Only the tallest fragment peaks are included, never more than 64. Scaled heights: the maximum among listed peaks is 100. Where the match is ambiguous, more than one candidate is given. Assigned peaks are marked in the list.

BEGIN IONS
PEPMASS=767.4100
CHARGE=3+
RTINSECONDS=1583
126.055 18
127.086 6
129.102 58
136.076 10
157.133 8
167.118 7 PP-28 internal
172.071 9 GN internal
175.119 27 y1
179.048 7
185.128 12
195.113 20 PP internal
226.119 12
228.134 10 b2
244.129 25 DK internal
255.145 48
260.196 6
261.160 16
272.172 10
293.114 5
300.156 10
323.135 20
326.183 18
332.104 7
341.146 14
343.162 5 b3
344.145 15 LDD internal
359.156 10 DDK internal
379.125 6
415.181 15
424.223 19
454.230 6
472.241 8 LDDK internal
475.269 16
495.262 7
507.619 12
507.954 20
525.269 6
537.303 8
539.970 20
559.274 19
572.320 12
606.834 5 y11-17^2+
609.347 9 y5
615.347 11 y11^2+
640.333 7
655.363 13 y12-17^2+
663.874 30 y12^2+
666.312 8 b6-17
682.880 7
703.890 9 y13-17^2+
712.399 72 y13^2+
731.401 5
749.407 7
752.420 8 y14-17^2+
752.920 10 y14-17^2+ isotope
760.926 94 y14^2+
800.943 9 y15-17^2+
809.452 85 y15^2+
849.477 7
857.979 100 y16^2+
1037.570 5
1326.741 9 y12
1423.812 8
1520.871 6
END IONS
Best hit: [+43.0058]-ALDDKPPPPPPPVGNRPSIHR
Probability: 90%
Molecular formula: C102H162N32O29
Precursor mass error: -4.5 ppm
Bonds covered: 10 of 20
Protein: WAS/WASL-interacting protein family member 1 (WIPF1, O43516)
Protein positions: 259-279
Neutral mass: 2299.208 Da

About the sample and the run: The sample under study is from Homo sapiens. Peptides were produced with trypsin as the protease. Note that fragmentation was by HCD.